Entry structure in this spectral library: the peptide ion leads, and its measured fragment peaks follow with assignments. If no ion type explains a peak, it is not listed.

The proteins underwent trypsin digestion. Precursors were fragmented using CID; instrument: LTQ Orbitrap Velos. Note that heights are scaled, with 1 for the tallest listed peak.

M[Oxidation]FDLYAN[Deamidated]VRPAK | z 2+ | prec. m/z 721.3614
(295.111,0.06) = b2
(315.202,0.06) = y3
(410.138,0.14) = b3
(471.303,0.10) = y4
(523.221,0.08) = b4
(570.372,0.48) = y5
(685.401,0.10) = y6
(686.283,0.08) = b5
(689.361,1.00) = p-CH4SO^2
(756.436,0.18) = y7
(872.349,0.18) = b7
(919.499,0.20) = y8
(1032.583,0.11) = y9
(1127.514,0.07) = b9
Chance of being right: 99%